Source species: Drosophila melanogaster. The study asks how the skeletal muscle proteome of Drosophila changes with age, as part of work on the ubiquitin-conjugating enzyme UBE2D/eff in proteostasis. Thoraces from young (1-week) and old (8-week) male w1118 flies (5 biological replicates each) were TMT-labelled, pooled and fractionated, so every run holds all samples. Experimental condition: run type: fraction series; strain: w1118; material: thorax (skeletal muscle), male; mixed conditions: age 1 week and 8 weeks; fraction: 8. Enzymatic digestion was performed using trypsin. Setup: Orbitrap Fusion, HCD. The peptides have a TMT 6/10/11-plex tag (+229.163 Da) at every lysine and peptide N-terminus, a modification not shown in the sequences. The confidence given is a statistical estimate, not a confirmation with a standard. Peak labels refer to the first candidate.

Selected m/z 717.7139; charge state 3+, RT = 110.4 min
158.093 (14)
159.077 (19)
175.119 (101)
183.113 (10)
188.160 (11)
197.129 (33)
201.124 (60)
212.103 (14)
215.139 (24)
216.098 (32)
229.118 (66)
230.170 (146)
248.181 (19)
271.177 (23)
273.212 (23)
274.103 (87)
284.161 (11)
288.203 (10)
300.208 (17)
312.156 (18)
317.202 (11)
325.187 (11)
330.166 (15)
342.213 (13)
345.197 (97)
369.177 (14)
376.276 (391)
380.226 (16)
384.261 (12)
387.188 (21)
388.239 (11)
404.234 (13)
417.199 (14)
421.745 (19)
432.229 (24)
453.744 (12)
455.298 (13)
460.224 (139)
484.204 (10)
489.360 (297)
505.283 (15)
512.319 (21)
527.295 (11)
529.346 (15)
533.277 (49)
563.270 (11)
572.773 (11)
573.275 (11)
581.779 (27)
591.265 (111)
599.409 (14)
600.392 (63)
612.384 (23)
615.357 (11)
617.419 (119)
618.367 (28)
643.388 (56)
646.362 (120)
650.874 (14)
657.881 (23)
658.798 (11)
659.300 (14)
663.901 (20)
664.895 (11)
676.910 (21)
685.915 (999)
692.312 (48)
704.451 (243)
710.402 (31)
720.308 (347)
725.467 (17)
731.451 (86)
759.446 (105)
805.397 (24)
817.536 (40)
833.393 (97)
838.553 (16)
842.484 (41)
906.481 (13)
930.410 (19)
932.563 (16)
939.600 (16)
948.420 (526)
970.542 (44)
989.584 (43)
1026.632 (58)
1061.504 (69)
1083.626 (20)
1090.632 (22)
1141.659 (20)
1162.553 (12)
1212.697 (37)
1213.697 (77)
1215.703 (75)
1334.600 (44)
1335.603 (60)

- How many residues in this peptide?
  Length: 15 residues.

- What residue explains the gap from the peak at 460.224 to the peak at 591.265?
  They sit 131.041 apart, and that matches methionine (M) (residue mass 131.040).

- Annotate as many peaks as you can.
  159.077	int(TG)
183.113	int(LS-H2O)
197.129	int(LT-H2O)
201.124	int(LS)
215.139	int(LT)
216.098	int(SQ)
229.118	int(LD)
230.170	tag ion
274.103	int(TGD)
312.156	int(DLT-H2O)
317.202	a1
330.166	int(DLT)
345.197	b1
376.276	y1
387.188	int(DLTG)
432.229	a2
460.224	b2
489.360	y2
563.270	a3
591.265	b3
599.409	y3-H2O
600.392	y3-NH3
617.419	y3
650.874	y10-H2O^2
692.312	a4
704.451	y4
720.308	b4
805.397	a5
817.536	y5
833.393	b5
930.410	b6-H2O
932.563	y6
948.420	b6
989.584	y7
1061.504	b7
1090.632	y8
1162.553	b8
1334.600	b10
1335.603	b10 iso1

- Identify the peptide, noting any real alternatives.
  1. DDMELDLTGDLSQLK (confidence 0.99)